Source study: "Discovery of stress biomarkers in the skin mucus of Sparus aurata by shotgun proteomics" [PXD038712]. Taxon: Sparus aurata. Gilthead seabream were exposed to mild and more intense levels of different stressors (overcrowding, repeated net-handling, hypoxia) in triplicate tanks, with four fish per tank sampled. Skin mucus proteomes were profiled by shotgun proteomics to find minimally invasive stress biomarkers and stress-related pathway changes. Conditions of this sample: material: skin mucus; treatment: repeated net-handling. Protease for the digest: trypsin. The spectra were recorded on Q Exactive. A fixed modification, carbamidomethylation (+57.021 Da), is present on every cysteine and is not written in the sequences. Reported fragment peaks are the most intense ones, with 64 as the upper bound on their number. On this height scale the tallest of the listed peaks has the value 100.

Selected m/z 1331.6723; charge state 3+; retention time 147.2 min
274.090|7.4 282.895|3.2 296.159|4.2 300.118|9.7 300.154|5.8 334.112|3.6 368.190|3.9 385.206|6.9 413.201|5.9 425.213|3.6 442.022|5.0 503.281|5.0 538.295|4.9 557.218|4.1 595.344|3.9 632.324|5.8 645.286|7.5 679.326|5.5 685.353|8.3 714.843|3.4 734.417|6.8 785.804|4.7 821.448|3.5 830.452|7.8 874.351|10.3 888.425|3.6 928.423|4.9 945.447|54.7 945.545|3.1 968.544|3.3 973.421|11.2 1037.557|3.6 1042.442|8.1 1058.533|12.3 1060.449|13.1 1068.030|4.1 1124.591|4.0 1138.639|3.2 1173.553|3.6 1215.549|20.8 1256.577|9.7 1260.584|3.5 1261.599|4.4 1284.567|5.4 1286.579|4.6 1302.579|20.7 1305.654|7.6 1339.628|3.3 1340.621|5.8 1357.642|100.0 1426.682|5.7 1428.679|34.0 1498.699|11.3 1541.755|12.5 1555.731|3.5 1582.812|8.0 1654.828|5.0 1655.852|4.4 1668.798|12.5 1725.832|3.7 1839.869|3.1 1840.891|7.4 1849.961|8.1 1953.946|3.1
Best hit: LEPPTFSDGGDVSPVGLGGGLTVGELLAPSDIPSEENLEK [confident]
Modifications: none | Calculated mass: 3991.9790 Da | Precursor error: +4.0 ppm | Share of listed intensity explained: 68% | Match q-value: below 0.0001 | Source protein: Rho guanine nucleotide exchange factor (GEF) 1 (arhgef1, A0A671WCT3) | Taxon: Sparus aurata | Neutral mass: 3991.995 Da | Stretches of unproven order: L1-F6, S7-V12, P14-V15, L21-V23, G24-E25, P33-E35, N37-K40
Annotation: 503.281 is y(4)+, 632.324 is y(5)+, 945.447 is y(8)+, 1058.533 is y(9)+, 1173.553 is y(10)+, 1260.584 is y(11)+, 1357.642 is y(12)+, 679.326 is y(12)++, 1428.679 is y(13)+, 714.843 is y(13)++, 1541.755 is y(14)+, 1654.828 is y(15)+, 1840.891 is y(17)+, 685.353 is b(6)+, 1215.549 is b(12)+, 1302.579 is b(13)+, 1498.699 is b(15)+, 1555.731 is b(16)+, 1668.798 is b(17)+, 1725.832 is b(18)+, 1839.869 is b(20)+, 928.423 is y(8)-NH3+, 1339.628 is y(12)-H2O+, 1340.621 is y(12)-NH3+, 1284.567 is b(13)-H2O+, 296.159 is int(PPT), 300.118 is int(PSD), 300.154 is int(GEL), 413.201 is int(PSDI), 557.218 is int(PSEEN), 645.286 is int(PPTFSD)